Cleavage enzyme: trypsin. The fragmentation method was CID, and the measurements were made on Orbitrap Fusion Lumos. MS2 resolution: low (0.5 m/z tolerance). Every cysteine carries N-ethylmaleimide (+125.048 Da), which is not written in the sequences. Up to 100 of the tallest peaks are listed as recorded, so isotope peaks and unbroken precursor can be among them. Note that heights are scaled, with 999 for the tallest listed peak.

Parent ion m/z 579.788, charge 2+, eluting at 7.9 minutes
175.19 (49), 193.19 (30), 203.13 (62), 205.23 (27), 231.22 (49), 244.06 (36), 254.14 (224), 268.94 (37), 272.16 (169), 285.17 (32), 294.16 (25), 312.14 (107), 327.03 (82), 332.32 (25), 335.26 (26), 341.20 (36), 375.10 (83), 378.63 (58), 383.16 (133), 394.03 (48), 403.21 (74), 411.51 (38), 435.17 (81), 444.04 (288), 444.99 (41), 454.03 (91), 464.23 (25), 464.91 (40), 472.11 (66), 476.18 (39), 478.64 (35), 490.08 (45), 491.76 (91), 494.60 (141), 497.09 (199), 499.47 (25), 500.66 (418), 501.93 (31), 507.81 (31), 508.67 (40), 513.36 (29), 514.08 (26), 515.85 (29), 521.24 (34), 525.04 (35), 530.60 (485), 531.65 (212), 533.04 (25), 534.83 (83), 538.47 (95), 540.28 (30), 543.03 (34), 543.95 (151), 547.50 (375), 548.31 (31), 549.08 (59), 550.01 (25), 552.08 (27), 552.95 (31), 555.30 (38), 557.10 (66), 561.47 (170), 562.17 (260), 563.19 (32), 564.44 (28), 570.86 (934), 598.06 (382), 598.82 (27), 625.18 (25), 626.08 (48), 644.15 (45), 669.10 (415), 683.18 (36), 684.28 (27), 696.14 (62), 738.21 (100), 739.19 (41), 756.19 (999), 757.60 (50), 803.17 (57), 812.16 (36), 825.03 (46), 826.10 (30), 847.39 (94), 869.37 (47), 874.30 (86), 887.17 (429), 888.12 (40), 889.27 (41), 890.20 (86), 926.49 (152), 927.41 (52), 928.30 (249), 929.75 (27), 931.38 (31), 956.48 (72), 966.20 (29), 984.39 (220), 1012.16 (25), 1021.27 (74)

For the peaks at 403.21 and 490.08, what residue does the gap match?
The step is 86.87; serine (S) has residue mass 87.03 and matches it.

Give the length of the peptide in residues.
11 amino acid residues.

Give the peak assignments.
| m/z | ion |
|---|---|
| 175.19 | y1+ |
| 312.14 | y2+ |
| 383.16 | y3+ |
| 497.09 | y4+ |
| 598.06 | y5+ |
| 669.10 | y6+ |
| 756.19 | y7+ |
| 887.17 | y8+ |
| 444.04 | y8++ |
| 500.66 | y9++ |
| 272.16 | b3+ |
| 403.21 | b4+ |
| 490.08 | b5+ |
| 847.39 | b9+ |
| 984.39 | b10+ |
| 738.21 | y7-H2O+ |
| 869.37 | y8-H2O+ |
| 254.14 | b3-H2O+ |
| 472.11 | b5-H2O+ |
| 644.15 | b7-H2O+ |
| 244.06 | a3+ |
| 375.10 | a4+ |
| 570.86 | precursor-H2O++ |
| 888.12 | y8+ isotope |

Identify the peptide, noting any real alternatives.
1) ASIMSATNAHR, 99%

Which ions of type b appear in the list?
b3, b4, b5, b9 and b10.

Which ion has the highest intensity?
m/z 756.19, ion y7+, the last 7 residues (SATNAHR), charge 1+.

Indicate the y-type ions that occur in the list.
y1, y2, y3, y4, y5, y6, y7, y8 and y9.

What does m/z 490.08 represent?
The ion observed at m/z 490.08 is b5+. It represents the first 5 residues (ASIMS), charge 1+.